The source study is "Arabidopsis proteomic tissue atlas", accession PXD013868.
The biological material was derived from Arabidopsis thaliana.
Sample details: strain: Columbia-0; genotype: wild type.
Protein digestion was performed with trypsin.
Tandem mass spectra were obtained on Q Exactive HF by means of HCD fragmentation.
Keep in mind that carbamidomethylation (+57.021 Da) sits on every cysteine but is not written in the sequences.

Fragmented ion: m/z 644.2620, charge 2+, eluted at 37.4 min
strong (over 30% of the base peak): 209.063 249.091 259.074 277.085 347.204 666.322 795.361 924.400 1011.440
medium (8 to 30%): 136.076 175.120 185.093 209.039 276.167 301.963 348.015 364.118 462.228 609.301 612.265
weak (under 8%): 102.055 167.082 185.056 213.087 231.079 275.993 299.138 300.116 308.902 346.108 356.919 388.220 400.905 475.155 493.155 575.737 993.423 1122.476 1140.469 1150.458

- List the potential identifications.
  M[Oxidation]ESEEGFDATR, 99%

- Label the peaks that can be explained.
  y1 (175.120), y2 (276.167), y3 (347.204), y4 (462.228), y5 (609.301), y6 (666.322), y7 (795.361), y8 (924.400), y9 (1011.440), y10 (1140.469), b2 (277.085), b3 (364.118), b4 (493.155), y9-18 (993.423), y10-18 (1122.476), b2-64 (213.087), b2-18 (259.074), b3-18 (346.108), b4-18 (475.155), a2 (249.091), precursor-64(2+) (612.265), imm. E (102.055)